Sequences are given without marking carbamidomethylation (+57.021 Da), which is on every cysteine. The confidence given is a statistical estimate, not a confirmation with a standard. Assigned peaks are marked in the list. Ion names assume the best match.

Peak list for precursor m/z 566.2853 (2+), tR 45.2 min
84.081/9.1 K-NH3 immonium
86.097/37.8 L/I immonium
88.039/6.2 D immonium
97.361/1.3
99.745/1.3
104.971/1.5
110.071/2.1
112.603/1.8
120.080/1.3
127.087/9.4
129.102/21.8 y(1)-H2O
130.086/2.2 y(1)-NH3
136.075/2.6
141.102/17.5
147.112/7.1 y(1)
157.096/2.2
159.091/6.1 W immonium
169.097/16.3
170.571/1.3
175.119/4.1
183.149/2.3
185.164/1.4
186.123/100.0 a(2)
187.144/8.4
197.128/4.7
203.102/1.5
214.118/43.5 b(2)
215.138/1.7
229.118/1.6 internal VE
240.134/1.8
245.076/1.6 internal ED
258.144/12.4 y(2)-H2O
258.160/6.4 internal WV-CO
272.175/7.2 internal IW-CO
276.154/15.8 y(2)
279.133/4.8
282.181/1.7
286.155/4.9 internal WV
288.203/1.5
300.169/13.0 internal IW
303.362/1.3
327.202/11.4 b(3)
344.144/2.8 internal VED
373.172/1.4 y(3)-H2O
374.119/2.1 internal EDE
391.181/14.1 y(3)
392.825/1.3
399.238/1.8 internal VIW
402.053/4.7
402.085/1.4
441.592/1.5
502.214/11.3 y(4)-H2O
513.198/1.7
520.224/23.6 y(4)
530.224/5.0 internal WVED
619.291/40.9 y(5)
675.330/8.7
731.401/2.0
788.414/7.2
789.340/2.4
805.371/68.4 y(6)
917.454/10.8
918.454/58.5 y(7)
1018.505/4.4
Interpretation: NVIWVEDEK
Confidence in the match: confident, 99%
Other possibilities: none
Precursor error: -4.2 ppm
Share of listed intensity explained: 79%
Backbone bonds with an ion: 7 of 8
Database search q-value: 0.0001
Stretches of unproven order: N1-V2

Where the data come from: The sample is from Schistosoma mansoni. The sample: material: esophageal fragment of adult worm; time: adult, 45 days after mouse infection. Proteolytic enzyme: trypsin. Spectrometer: Q Exactive HF.